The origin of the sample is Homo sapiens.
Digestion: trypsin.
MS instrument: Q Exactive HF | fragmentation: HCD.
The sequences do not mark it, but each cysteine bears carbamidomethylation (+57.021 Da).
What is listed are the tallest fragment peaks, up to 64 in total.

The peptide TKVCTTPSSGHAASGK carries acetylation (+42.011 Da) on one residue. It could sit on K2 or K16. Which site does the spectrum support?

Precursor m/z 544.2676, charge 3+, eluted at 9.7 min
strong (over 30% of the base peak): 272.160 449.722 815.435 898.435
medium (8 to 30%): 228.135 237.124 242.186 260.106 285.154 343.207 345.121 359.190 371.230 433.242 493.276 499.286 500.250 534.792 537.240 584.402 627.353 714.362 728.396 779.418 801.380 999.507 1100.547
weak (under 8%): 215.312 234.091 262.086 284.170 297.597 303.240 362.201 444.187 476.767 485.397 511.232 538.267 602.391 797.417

The modification resides on K2; written in full, TK[+42.0106]VCTTPSSGHAASGK. K2, not K16, is consistent with b2 at 272.160, y10²⁺ at 449.722 and y10 at 898.435.

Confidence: 0.98
Peaks accounted for: 234.091 (internal CT-CO), 260.106 (internal VC), 262.086 (internal CT), 272.160 (b2), 362.201 (y4), 371.230 (b3), 433.242 (y5), 449.722 (y10²⁺), 500.250 (y11²⁺), 537.240 (internal PSSGHA), 538.267 (p-H2O³⁺), 714.362 (y8), 801.380 (y9), 898.435 (y10), 1100.547 (y12)